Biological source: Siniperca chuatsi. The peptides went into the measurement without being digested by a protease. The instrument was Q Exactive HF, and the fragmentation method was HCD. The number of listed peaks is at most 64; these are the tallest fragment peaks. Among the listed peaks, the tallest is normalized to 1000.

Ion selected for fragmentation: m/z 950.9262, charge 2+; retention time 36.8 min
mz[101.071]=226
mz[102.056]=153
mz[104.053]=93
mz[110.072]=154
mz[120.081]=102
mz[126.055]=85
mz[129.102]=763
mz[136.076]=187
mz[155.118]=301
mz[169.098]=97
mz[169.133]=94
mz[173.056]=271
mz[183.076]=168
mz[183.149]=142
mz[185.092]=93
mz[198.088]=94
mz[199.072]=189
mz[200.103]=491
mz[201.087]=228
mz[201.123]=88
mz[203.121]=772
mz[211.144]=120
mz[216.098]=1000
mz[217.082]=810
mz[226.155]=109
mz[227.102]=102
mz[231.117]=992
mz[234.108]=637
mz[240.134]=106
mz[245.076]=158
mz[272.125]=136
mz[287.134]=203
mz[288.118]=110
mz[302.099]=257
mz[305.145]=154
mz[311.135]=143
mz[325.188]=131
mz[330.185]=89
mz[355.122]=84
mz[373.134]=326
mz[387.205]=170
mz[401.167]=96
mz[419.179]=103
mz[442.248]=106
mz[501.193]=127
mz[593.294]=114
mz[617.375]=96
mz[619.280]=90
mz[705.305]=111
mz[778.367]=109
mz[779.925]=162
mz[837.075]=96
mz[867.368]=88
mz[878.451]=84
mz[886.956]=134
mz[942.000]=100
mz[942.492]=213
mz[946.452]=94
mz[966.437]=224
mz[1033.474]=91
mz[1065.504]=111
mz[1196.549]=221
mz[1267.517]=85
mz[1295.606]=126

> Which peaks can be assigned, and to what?
- 101.071: Q immonium
- 102.056: E immonium
- 104.053: M immonium
- 136.076: Y immonium
- 173.056: internal-GD
- 183.076: internal-EA-H2O
- 200.103: internal-AQ
- 201.087: internal-EA
- 203.121: a2
- 216.098: y2-H2O
- 217.082: y2-NH3
- 231.117: b2
- 234.108: y2
- 245.076: internal-DE
- 272.125: internal-VGD
- 287.134: y3-H2O
- 288.118: y3-NH3
- 302.099: internal-GDE
- 305.145: y3
- 330.185: b3
- 373.134: internal-GDEA
- 387.205: b4
- 401.167: internal-VGDE
- 419.179: internal-MVGM
- 705.305: y7
- 946.452: b9
- 1033.474: b10
- 1196.549: b11
- 1295.606: b12

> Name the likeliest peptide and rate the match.
1) VMVGMGQKDSYVGDEAQS - 99%

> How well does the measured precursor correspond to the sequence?
The expected m/z is 950.9244, making the error +1.9 ppm.

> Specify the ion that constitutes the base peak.
Peak at m/z 216.098, assigned y2-H2O: the last 2 residues (QS), charge 1+ after loss of water.

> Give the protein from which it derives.
Skeletal muscle alpha-actin (Q6TKP3), residues 45 to 62; number of other genes with the same peptide: 1.

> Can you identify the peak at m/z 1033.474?
mz=1033.474; ion=b10; description=the first 10 residues (VMVGMGQKDS), charge 1+